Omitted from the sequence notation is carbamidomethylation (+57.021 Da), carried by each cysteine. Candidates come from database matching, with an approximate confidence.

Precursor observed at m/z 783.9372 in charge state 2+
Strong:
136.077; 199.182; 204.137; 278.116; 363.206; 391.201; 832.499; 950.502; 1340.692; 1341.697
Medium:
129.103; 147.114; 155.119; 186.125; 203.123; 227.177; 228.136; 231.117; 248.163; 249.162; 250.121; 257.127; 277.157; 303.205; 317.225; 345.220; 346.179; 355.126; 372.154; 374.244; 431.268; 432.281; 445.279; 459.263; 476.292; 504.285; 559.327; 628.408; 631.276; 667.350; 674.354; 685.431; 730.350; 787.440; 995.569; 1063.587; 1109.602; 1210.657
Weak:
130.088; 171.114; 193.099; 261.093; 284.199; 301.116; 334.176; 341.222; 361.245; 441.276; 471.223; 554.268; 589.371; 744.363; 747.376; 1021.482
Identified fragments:
y1-H2O	129.103
y1-NH3	130.088
immonium Y	136.077
y1	147.114
int IG	171.114
y2-H2O	186.125
a2	199.182
y2	204.137
b2	227.177
int IGG	228.136
int YI-CO	249.162
int NAA	257.127
int YI	277.157
int GGY	278.116
b3	284.199
int DNA	301.116
y3	303.205
int GYI	334.176
b4	341.222
int DNAA	372.154
y4	374.244
int IGGY	391.201
y5	445.279
a5	476.292
b5	504.285
y6	559.327
y7	674.354
y8	787.440
y9	950.502
y10	1063.587
y13	1340.692
y13 isotope	1341.697
Top hit: IIGGYIYLDNAAVGK, confident, 99%
Mods: none | Chemical formula: C73H115N17O21 | Theoretical neutral mass: 1565.8453 Da | Mass error: +9.3 ppm | Share of listed intensity explained: 68% | From protein: Peroxisomal biogenesis factor 3 (PEX3, P56589) | Residues: 135-149 | Taxon: Homo sapiens | Observed mass: 1565.860 Da

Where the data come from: Derived from Homo sapiens. The peptide ions were fragmented by HCD.